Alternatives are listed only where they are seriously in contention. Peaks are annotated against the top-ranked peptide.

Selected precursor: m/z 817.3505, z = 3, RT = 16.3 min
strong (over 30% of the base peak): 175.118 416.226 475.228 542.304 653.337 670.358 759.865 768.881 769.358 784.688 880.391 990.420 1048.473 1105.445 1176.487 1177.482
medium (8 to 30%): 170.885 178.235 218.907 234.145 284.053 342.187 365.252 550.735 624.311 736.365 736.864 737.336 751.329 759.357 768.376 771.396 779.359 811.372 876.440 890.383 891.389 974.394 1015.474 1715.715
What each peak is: 175.12 y1 +R, 542.30 y5, 670.36 y7 +GA, 990.42 y9 +C[+57.0215]C[+57.0215], 1105.45 y10 +D, 1176.49 y11 +A, 342.19 b3 +GRQ, 811.37 b8, 653.34 y7-NH3, 880.39 b9-H3PO4, 1048.47 b11-H3PO4, 624.31 b13-H3PO4++, 784.69 precursor-H3PO4+++, 1177.48 y11 isotope
Top hit: GRQPGAEDS[+79.9663]PAKADC[+57.0215]C[+57.0215]GAPNGVR
Reliability: probable, 90%
Other candidates: n/a
Chemical formula: C93H153N34O38PS2; Error: +1.3 ppm; Matched intensity: 46%; Bonds covered: 8 of 22; Protein match: Sphingosine-1-phosphate phosphatase 1 (Sgpp1, Q9JI99); Residues: 57-79; Protein's organism: Mus musculus; Residues the ladder does not order: G1-Q3, P4-D8, S9-K12, G17-A18, P19-V22

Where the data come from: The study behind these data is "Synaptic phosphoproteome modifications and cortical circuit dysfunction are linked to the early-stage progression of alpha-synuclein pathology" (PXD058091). Species of origin: Mus musculus. Experimental condition: strain: C57; material: sensorimotor cortex homogenate; treatment: alpha-synuclein preformed fibrils; time: 3 months post-injection; extract: phosphopeptide enrichment (PolyMAC). Protein cleavage by trypsin. Spectra were acquired by HCD fragmentation; the instrument was Orbitrap Fusion Lumos.